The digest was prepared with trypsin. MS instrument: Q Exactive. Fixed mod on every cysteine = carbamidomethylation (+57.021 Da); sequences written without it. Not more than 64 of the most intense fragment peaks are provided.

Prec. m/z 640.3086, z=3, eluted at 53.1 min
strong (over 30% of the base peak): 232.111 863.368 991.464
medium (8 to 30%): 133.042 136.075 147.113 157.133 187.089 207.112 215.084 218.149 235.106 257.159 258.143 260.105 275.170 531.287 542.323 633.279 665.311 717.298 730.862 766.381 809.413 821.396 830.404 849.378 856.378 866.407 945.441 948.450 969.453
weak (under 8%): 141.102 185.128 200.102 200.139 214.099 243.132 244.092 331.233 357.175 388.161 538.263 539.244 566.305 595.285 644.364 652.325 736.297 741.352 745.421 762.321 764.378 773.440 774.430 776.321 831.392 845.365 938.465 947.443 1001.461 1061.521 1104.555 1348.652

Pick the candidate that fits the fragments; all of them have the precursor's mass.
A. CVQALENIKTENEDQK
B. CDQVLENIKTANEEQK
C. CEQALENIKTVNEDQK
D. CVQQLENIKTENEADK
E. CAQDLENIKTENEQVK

A

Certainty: secure
Matched peaks: a2 at 232.111 | y7 at 863.368 | y8 at 991.464 | y2-NH3 at 258.143 | y11-H2O++ at 665.311 | y1 at 147.113 | b2 at 260.105 | y2 at 275.170 | y14-H2O++ at 821.396 | y14++ at 830.404 | y13++ at 766.381 | y3-NH3++ at 187.089 | y5 at 633.279 | y2-H2O at 257.159 | a1 at 133.042 | internal-AL-CO at 157.133 | y12++ at 730.862 | internal-AL at 185.128 | b3 at 388.161 | internal-EN at 244.092 | internal-LEN at 357.175 | y9 at 1104.555 | internal-QA at 200.102 | y6 at 762.321 | y7-H2O at 845.365 | internal-LE at 243.132